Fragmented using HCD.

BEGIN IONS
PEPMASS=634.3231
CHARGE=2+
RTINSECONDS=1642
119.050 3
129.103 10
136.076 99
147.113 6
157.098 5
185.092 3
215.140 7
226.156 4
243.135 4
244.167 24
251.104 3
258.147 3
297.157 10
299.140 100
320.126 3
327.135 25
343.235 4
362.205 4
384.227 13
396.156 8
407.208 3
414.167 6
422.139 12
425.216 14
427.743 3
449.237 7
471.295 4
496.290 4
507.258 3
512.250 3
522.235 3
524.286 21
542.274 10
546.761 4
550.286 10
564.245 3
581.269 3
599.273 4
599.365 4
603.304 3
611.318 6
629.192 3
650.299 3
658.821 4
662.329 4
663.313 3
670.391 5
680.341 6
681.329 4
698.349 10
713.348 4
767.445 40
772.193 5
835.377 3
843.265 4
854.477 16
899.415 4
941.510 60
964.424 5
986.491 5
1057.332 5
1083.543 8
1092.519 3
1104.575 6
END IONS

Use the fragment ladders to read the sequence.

The neutral mass of the precursor (m/z 634.3231, 2+) is 1266.632 Da.

From a start of water plus a proton (19.018), the y ions read from the C-terminal end:
y1 147.113: +128.095 = K
y2 244.167: +97.054 = P
y3 343.235: +99.068 = V
y4 471.295: +128.060 = Q
y6 670.391: +199.096 = possibly A + Q
y7 767.445: +97.054 = P
y8 854.477: +87.032 = S
y9 941.510: +87.033 = S
y10 1104.575: +163.065 = Y
The gap from the last y ion to the whole peptide (MH+) is 163.06, which corresponds to Y

b fragments, read from the N-terminus, starting with one proton (1.007):
b2 327.135: +326.128 = maybe Y + Y
b3 414.167: +87.032 = S

The steps fix YYSSP{199.096}QVPK, where a mass stands for residues that they leave open.

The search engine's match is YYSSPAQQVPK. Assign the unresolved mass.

The gap of 199.096 is AQ, calculated 199.096.
The peptide's calculated mass is 1266.624 Da.

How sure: almost certain, 99%
Assignments:
299.140	a2
136.076	immonium Y
941.510	y9
767.445	y7
327.135	b2
244.167	y2
524.286	int(PAQQV)
854.477	y8
425.216	int(PAQQ)
384.227	y7^2
297.157	int(PAQ)
129.103	y1-H2O
396.156	b3-H2O
1104.575	y10
147.113	y1
414.167	b3
670.391	y6
157.098	int(SP-CO)
471.295	y4
226.156	y2-H2O
343.235	y3
251.104	int(YS)
185.092	int(SP)
427.743	y8^2